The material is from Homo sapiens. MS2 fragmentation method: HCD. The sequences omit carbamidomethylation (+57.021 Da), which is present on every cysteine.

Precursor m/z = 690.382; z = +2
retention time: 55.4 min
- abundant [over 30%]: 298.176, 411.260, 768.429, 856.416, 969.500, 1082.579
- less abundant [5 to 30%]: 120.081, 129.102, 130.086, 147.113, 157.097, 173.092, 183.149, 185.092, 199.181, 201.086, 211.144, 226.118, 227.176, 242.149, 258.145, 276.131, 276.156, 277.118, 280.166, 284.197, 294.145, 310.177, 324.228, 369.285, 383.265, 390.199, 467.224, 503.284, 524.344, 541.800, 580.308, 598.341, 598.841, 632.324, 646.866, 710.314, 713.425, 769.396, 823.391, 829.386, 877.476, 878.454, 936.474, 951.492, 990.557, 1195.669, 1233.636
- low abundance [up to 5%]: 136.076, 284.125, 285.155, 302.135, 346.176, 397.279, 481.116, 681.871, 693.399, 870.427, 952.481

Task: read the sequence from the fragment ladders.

Precursor record: m/z 690.382 | charge 2+ | neutral mass 1378.749 Da.

y series, C-terminal residue first, counted from water plus a proton (19.018):
y1 147.113: +128.095 = K
y2 276.156: +129.043 = a gap consistent with E
y3 390.199: +114.043 = N
y4 503.284: +113.085 = L/I
y5 632.324: +129.040 = E
y7 856.416: +224.092 = a gap that fits H + S (order open)
y8 969.500: +113.084 = L/I
y9 1082.579: +113.079 = L/I
y10 1195.669: +113.090 = L/I
Gap between the last y ion and the whole peptide (MH+): 184.09 = a gap that fits P + S (order open)

The b series is read from the N-terminus and starts from a proton (1.007):
b2 185.092: +184.085 = a gap that fits P + S (order open)
b3 298.176: +113.084 = L/I
b4 411.260: +113.084 = L/I
b5 524.344: +113.084 = L/I
b ion 877.476: +353.132 = an unassigned stretch
b ion 990.557: +113.081 = L/I
b ion 1233.636: +243.079 = a gap that fits D + Q, or E + N (order open)
Last b -> MH+ - H2O (whole peptide): 128.11 = K

These singly charged ions give only part of the sequence: [184.085 Da]LLL[224.092 Da]ELN[129.043 Da]K. Each L may be isoleucine.

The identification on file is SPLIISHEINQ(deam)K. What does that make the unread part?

184.085 = SP (calculated 184.085)
224.092 = SH (calculated 224.091)
129.043 = Q(deam) (calculated 129.043)
Peptide mass: 1378.746 Da (calculated).

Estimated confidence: confident, 99%
Fragment matches: {"y1": 147.11, "y2": 276.16, "y3": 390.20, "y4": 503.28, "y5": 632.32, "y7": 856.42, "y8": 969.50, "y9": 1082.58, "y9^2": 541.80, "y10": 1195.67, "y10^2": 598.34, "y11^2": 646.87, "b2": 185.09, "b3": 298.18, "b4": 411.26, "b5": 524.34, "b8": 877.48, "b9": 990.56, "b11": 1233.64, "y1-H2O": 129.10, "y1-NH3": 130.09, "y2-H2O": 258.15, "y8-H2O": 951.49, "y8-NH3": 952.48, "b3-H2O": 280.17, "a2": 157.10, "a4": 383.27, "precursor-NH3^2": 681.87, "internal-PL-CO": 183.15, "internal-LI-CO": 199.18, "internal-PL": 211.14, "internal-LI": 227.18, "internal-PLI": 324.23, "internal-ISHE": 467.22, "y10^2 13C": 598.84}